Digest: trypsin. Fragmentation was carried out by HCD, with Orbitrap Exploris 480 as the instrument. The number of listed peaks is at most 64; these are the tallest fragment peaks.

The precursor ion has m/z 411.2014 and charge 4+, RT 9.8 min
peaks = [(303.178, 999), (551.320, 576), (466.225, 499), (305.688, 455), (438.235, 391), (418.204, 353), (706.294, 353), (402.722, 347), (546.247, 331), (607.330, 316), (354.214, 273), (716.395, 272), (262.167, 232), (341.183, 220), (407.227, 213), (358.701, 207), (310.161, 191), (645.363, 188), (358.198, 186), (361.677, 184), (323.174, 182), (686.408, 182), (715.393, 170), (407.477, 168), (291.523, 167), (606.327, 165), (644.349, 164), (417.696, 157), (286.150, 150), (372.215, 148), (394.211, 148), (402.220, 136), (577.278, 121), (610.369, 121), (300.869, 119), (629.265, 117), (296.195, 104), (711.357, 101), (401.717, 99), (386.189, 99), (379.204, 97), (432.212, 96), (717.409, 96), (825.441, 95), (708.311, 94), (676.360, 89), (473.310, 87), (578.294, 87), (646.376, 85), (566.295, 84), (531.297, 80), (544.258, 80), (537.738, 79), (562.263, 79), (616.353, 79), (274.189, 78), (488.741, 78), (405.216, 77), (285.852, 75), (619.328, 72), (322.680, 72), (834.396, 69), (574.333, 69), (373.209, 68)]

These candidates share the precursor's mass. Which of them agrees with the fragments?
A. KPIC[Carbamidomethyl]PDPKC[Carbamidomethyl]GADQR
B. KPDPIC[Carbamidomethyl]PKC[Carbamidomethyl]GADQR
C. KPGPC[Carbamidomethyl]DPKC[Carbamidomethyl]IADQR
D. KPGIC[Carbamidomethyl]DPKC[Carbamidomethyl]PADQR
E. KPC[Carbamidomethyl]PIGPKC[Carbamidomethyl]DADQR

Answer: B, KPDPIC[Carbamidomethyl]PKC[Carbamidomethyl]GADQR.

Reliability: 0.99
Interpreted peaks: y2+ at 303.178 | y3+ at 418.204 | y6+ at 706.294 | y7+ at 834.396 | y7++ at 417.696 | y8++ at 466.225 | b3+ at 341.183 | b4+ at 438.235 | b5+ at 551.320 | b6+ at 711.357 | b10++ at 577.278 | y2-NH3+ at 286.150 | b3-H2O+ at 323.174